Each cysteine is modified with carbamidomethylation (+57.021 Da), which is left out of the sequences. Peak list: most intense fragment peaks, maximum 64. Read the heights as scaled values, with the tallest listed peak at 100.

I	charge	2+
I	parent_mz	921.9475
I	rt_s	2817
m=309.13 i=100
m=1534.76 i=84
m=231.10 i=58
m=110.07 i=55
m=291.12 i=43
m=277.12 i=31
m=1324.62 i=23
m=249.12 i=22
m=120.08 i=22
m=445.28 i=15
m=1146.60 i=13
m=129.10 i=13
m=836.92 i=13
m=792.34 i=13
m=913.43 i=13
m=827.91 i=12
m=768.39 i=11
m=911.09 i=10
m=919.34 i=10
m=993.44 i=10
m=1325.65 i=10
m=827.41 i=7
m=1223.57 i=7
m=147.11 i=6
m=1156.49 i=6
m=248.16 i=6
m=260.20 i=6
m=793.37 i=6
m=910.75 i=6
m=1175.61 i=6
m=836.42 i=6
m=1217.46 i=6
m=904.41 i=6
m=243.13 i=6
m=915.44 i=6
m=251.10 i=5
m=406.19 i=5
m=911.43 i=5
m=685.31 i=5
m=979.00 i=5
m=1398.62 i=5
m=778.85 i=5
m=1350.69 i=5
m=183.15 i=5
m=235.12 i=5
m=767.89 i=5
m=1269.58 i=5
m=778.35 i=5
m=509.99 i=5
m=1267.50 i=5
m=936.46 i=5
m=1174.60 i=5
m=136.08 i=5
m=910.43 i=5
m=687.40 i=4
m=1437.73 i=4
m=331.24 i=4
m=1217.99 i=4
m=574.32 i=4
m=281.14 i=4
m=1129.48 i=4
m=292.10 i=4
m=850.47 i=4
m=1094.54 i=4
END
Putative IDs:
1. NGHPITEDEYLENALK | very strong
Mods: none; Calculated monoisotopic mass: 1841.8796 Da; Intensity explained: 69%; Taxon: Homo sapiens; Measured neutral mass: 1841.880 Da
What each peak is:
b3 309.13
y13 1534.76
TE internal 231.10
immonium H 110.07
b3-H2O 291.12
y11 1324.62
y4 445.28
y1-H2O 129.10
b14++ 792.34
p-NH3++ 913.43
y14-NH3++ 827.91
b9 993.44
y14-H2O++ 827.41
y10 1223.57
y1 147.11
b10 1156.49
y2 260.20
y14++ 836.42
LE internal 243.13
b4 406.19
PITEDE internal 685.31
b12 1398.62
HP internal 235.12
y13++ 767.89
b11 1269.58
immonium Y 136.08
y6 687.40
y12 1437.73
y3 331.24
y5 574.32
a3 281.14
b3-NH3 292.10
y7 850.47
y9 1094.54

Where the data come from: Biological source: Homo sapiens. Fragmentation by HCD.